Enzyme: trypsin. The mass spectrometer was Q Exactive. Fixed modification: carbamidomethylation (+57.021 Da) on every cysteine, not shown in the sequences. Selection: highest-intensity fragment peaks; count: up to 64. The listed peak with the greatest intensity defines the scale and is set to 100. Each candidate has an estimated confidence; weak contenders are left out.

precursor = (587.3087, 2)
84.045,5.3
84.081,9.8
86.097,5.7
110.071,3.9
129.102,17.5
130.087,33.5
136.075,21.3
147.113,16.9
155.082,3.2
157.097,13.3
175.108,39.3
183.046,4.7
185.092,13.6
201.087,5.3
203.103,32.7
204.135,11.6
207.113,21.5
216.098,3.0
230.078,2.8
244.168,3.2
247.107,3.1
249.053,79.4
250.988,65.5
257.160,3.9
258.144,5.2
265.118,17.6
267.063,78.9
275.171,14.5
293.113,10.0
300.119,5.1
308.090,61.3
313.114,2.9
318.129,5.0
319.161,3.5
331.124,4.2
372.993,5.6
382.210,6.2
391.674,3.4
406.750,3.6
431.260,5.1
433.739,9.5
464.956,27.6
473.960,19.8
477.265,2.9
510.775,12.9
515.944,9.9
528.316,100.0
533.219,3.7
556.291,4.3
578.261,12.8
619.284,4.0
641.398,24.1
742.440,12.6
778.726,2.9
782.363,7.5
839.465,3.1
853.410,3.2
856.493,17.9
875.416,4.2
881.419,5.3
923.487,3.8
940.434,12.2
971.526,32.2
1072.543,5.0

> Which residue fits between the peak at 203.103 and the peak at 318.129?
Taking the difference yields 115.026, in agreement with aspartate (D), residue mass 115.027.

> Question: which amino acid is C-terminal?
K = lysine.

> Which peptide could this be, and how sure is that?
* TTDNTLPGVQK - high

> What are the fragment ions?
84.05	Q-17 immonium
84.08	K-17 immonium
86.10	L/I immonium
129.10	y1-18
130.09	y1-17
147.11	y1
175.11	a2
185.09	b2-18
203.10	b2
257.16	y2-18
258.14	y2-17
275.17	y2
300.12	b3-18
313.11	int(TDN-18)
318.13	b3
331.12	int(TDN)
382.21	int(PGVQ)
431.26	y4
528.32	y5
533.22	b5
641.40	y6
742.44	y7
782.36	b8-18
839.47	y8-17
856.49	y8
971.53	y9

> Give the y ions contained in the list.
y1, y2, y4, y5, y6, y7, y8 and y9.

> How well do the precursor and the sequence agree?
Theoretical m/z 587.3091; mass error -0.7 ppm.

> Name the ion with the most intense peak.
At m/z 528.316: y5, corresponding to the last 5 residues (PGVQK), charge 1+.

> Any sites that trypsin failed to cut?
No, none.